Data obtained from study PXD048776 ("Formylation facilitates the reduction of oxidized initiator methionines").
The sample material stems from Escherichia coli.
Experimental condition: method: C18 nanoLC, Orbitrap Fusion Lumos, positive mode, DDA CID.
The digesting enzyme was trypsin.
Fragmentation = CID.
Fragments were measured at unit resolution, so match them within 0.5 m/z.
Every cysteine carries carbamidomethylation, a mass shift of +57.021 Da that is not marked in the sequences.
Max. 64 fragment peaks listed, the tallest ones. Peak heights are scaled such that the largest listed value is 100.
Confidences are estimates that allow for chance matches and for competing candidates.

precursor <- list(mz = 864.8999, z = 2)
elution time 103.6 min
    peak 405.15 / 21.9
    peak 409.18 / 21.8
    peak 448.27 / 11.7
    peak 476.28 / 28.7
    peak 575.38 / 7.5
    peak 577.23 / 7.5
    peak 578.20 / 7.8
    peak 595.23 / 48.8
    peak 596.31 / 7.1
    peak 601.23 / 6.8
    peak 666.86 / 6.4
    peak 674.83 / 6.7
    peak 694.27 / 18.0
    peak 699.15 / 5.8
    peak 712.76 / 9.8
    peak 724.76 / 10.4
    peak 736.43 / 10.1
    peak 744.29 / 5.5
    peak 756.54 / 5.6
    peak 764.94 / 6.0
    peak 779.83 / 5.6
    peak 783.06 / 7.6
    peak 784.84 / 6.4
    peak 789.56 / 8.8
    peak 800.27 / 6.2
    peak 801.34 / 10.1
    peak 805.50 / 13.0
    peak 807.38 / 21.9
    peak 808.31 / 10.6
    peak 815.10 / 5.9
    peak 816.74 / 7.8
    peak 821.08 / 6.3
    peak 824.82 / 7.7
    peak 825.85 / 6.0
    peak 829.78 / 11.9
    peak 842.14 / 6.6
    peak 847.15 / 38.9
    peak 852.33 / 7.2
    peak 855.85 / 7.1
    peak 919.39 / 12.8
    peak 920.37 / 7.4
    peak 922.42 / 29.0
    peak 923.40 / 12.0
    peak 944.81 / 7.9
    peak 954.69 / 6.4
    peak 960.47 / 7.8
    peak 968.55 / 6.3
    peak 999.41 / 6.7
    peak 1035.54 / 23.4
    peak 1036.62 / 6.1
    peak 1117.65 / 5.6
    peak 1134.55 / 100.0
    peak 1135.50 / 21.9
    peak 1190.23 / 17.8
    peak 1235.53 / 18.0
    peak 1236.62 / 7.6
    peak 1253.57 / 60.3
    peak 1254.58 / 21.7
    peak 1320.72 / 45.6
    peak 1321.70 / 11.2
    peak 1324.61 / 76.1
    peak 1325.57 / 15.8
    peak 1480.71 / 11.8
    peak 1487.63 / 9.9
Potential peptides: {"GLAYAPYADLVWCET": 0.99}
Formula: C80H113N17O24S; Bonds covered: 8 of 14; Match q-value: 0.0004; Measured neutral mass: 1727.785 Da; Termini: one end was not made by the enzyme; Stretches of unproven order: G1-A3, P6-Y7, A8-L10, E14-T15
Fragment matches:
b(4) 405.15
y(3) 409.18
a(5) 448.27
b(5) 476.28
y(4)-H2O 577.23
y(4)-NH3 578.20
y(4) 595.23
y(4) isotope 596.31
y(5) 694.27
b(7) 736.43
y(6) or b(8) 807.38
prec-H2O^2 855.85
y(7) or b(9) 922.42
b(10) 1035.54
b(10) isotope 1036.62
b(11) 1134.55
b(11) isotope 1135.50
y(10)-H2O 1235.53
y(10)-H2O isotope 1236.62
y(10) 1253.57
y(10) isotope 1254.58
b(12) 1320.72
b(12) isotope 1321.70
y(11) 1324.61
y(11) isotope 1325.57
b(13) 1480.71
y(12) 1487.63